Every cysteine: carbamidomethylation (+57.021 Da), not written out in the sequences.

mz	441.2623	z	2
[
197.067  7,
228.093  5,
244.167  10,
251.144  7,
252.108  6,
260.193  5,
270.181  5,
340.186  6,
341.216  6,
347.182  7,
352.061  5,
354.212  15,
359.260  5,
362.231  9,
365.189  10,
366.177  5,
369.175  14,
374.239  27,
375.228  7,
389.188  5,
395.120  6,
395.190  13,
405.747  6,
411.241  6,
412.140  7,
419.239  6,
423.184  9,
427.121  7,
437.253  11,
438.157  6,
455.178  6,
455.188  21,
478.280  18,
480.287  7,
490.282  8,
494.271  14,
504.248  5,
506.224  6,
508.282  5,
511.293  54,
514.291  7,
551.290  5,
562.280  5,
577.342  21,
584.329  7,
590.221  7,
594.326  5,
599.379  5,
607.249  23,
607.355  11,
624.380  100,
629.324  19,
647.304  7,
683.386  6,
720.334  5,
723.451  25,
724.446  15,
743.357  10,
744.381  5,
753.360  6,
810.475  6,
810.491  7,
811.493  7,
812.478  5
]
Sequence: ASVLHNLK, confident
Mods: none
Share of listed intensity explained: 45%
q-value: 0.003
Peptide ends: one end was not made by the enzyme
Marked peaks: 624.380: y5, 511.293: y4, 374.239: y3, 723.451: y6, 478.280: internal LHNL, 494.271: y4-NH3, 437.253: internal SVLH, 607.355: y5-NH3, 365.189: internal LHN, 362.231: y6^2, 490.282: b5-H2O, 810.491: y7, 811.493: y7 isotope, 405.747: y7^2, 508.282: b5, 260.193: y2

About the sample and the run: Material from Homo sapiens was analysed. Sample details: strain: NCI-H295R; treatment: control IgG pull-down; extract: immunoprecipitation. The digestion used trypsin. Data were collected on Bruker Daltonics timsTOF series.